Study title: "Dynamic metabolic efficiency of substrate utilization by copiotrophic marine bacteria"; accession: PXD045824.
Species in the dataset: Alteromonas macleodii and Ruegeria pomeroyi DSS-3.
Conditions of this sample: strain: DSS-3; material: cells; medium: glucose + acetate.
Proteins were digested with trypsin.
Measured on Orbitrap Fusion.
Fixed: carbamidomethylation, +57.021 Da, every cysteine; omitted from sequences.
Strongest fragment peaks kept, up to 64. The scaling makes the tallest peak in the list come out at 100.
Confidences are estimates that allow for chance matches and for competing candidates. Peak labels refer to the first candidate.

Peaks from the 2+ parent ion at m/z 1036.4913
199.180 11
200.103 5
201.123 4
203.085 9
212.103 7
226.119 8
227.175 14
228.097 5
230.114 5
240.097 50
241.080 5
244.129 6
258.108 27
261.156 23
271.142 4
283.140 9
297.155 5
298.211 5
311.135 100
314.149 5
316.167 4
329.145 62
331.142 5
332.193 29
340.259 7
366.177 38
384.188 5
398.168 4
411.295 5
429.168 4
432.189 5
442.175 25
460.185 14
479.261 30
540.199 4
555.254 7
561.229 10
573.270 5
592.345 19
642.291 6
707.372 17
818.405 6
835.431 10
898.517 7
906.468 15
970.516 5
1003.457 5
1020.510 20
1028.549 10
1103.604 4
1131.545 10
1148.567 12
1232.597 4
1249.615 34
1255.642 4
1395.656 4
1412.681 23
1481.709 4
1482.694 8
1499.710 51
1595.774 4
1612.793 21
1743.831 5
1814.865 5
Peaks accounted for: 261.156 -> y2+ +NK | 332.193 -> y3+ +A | 479.261 -> y4+ +F | 592.345 -> y5+ +L | 707.372 -> y6+ +D | 835.431 -> y7+ +Q | 906.468 -> y8+ +A | 1020.510 -> y9+ +N | 1148.567 -> y10+ +Q | 1249.615 -> y11+ +T | 1412.681 -> y12+ +Y | 1499.710 -> y13+ +S | 1612.793 -> y14+ +L | 1743.831 -> y15+ +M | 1814.865 -> y16+ +A | 258.108 -> b2+ +EQ | 329.145 -> b3+ +A | 460.185 -> b4+ +M | 573.270 -> b5+ +L | 244.129 -> y2-NH3+ | 818.405 -> y7-NH3+ | 1131.545 -> y10-NH3+ | 1232.597 -> y11-NH3+ | 1395.656 -> y12-NH3+ | 1481.709 -> y13-H2O+ | 1482.694 -> y13-NH3+ | 1595.774 -> y14-NH3+ | 240.097 -> b2-H2O+ | 241.080 -> b2-NH3+ | 311.135 -> b3-H2O+ | 442.175 -> b4-H2O+ | 555.254 -> b5-H2O+ | 642.291 -> b6-H2O+ | 230.114 -> a2+ | 432.189 -> a4+ | 200.103 -> int. QA | 201.123 -> int. LS | 203.085 -> int. AM | 316.167 -> int. AML | 331.142 -> int. QAM
Top hit: EQAMLSYTQNAQDLFANK
P(correct): 0.99
Other candidates: none found
Modified residues: none
Precursor error: -0.0 ppm
Intensity explained: 79%
Backbone bonds with an ion: 15 of 17
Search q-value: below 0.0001
Neutral mass: 2070.968 Da
Order not shown by the fragments: E1-Q2, N17-K18
Probable co-eluting peptide: IILAVGNVEGVGAVDDQTTGGGGEPVFHTVAK (3+, m/z 1036.54): 227.175 -> b2+ | 340.259 -> b3+ | 411.295 -> b4+ | 898.517 -> y8+ | 1255.642 -> y13+